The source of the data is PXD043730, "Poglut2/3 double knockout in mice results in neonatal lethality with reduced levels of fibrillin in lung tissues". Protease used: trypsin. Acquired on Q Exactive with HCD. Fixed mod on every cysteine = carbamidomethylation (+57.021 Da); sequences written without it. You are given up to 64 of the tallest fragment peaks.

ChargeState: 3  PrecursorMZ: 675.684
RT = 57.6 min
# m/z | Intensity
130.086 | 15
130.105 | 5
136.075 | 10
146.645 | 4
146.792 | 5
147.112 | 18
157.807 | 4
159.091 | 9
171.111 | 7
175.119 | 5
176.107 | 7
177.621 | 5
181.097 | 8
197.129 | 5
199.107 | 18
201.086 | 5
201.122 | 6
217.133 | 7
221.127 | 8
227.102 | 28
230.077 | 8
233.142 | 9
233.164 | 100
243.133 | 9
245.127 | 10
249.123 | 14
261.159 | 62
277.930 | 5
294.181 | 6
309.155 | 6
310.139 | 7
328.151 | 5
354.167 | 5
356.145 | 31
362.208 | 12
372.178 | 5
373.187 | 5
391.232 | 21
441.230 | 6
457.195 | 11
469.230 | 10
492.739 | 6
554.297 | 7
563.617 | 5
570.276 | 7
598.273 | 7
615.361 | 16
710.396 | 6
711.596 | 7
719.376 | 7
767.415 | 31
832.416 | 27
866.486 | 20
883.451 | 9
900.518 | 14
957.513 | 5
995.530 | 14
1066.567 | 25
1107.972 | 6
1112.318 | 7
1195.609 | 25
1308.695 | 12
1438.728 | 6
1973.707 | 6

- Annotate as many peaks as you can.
  m/z 147.112: y1+
m/z 294.181: y2+
m/z 391.232: y3+
m/z 554.297: y4+
m/z 710.396: y5+
m/z 767.415: y6+
m/z 866.486: y7+
m/z 995.530: y8+
m/z 1066.567: y9+
m/z 1195.609: y10+
m/z 1308.695: y11+
m/z 719.376: y12++
m/z 832.416: y14++
m/z 261.159: b2+
m/z 362.208: b3+
m/z 130.086: y1-NH3+
m/z 233.164: a2+
m/z 171.111: int. TP-CO
m/z 181.097: int. TP-H2O
m/z 199.107: int. TP
m/z 201.086: int. EA
m/z 217.133: int. PF-CO
m/z 221.127: int. FT-CO
m/z 227.102: int. PE
m/z 243.133: int. EL
m/z 245.127: int. PF
m/z 249.123: int. FT
m/z 310.139: int. TPE-H2O
m/z 328.151: int. TPE
m/z 354.167: int. EEL-H2O
m/z 356.145: int. PEE
m/z 372.178: int. EEL
m/z 457.195: int. TPEE
m/z 469.230: int. PEEL
m/z 598.273: int. PEELE
m/z 136.075: imm Y

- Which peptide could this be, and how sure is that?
  * IFTPEELEAEVGRYPFK | 99%

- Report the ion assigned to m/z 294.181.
  For m/z 294.181, the assignment is y2+: the last 2 residues (FK), charge 1+.

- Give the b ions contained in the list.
  b2 and b3.